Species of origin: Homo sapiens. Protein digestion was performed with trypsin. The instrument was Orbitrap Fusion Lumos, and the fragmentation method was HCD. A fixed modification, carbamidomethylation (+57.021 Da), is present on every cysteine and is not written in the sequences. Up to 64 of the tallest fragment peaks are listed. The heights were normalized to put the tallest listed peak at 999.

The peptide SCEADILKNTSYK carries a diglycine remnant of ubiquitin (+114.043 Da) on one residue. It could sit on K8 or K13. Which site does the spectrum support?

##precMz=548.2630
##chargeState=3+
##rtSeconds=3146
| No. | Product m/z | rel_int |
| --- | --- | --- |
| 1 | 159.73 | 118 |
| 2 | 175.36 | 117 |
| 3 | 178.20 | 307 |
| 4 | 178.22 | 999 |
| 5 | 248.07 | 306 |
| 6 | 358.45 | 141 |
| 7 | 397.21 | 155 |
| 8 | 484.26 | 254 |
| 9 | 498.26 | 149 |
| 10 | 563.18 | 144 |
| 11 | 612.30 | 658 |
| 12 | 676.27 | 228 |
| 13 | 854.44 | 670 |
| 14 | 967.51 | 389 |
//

Modification at K8 explains y3 at 397.21 and y4 at 498.26; modification at K13 does not. Position of the modification: K8. Written out: SCEADILK[+114.0429]NTSYK.

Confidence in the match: 99%
Annotation: b2 at 248.07; y3 at 397.21; y7 2+ at 484.26; y4 at 498.26; b5 at 563.18; y5 at 612.30; b6 at 676.27; y6 at 854.44; y7 at 967.51